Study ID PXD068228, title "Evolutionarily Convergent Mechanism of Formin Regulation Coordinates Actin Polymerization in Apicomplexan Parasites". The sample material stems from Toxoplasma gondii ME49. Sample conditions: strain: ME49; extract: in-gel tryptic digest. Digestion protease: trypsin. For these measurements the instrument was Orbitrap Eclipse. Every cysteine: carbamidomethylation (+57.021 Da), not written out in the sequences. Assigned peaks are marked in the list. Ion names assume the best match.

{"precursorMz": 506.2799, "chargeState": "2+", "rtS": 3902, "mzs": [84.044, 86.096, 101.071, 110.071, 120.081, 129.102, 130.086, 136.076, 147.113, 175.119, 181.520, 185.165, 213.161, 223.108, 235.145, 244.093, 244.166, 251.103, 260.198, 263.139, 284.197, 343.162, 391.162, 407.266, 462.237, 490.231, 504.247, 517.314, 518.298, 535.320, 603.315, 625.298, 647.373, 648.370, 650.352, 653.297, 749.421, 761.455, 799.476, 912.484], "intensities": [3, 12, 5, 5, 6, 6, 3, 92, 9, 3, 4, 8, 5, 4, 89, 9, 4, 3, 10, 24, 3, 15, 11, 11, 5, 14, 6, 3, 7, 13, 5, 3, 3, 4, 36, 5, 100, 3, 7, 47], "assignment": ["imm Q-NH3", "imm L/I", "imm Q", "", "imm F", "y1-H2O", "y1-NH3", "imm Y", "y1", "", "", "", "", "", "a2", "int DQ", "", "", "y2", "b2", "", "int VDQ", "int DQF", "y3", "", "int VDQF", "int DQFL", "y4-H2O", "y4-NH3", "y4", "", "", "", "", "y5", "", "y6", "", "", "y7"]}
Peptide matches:
  VYVDQFLK (prob. 99%)
Mods: none | Protein: Eukaryotic translation initiation factor 3 subunit L (TGME49_273460, A0A125YVE4) | Location: 565-572 | Observed mass: 1010.545 Da | Stretches of unproven order: none